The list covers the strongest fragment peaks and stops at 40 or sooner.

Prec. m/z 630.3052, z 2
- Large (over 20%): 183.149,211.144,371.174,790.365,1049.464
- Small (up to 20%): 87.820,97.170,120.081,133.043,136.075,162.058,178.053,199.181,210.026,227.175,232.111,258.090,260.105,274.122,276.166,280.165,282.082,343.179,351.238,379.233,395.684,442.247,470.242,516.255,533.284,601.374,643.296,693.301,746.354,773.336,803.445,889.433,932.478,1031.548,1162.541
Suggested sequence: PIC[Carbamidomethyl]VPC[Carbamidomethyl]PGGRF
Estimated confidence: confident
Modified residues: carbamidomethylation on C3 and carbamidomethylation on C6 | Calculated mass: 1258.5951 Da | Error: +0.6 ppm | Share of listed intensity explained: 74% | Bonds covered: 5 of 10 | Protein: Keratin, type I cuticular Ha5 (KRT35, Q92764) | Protein positions: 445-455
Fragment matches: y7 at 790.365, a2 at 183.149, b3 at 371.174, y9 at 1049.464, b2 at 211.144, y8 at 889.433, imm. C(cam) at 133.043, int. C[Carbamidomethyl]V-CO at 232.111, b4 at 470.242, y5 at 533.284, y7^2+ at 395.684, y7-NH3 at 773.336, int. C[Carbamidomethyl]V at 260.105, a3 at 343.179, y5-NH3 at 516.255, a4 at 442.247, int. IC[Carbamidomethyl] at 274.122, imm. F at 120.081, y10 at 1162.541, int. PC[Carbamidomethyl] at 258.090

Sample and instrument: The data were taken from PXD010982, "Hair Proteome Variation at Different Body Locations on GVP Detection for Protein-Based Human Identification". Taxon: Homo sapiens. Sample details: material: hair. Peptides were generated by digestion with trypsin. The instrument was Q Exactive, and the fragmentation method was HCD.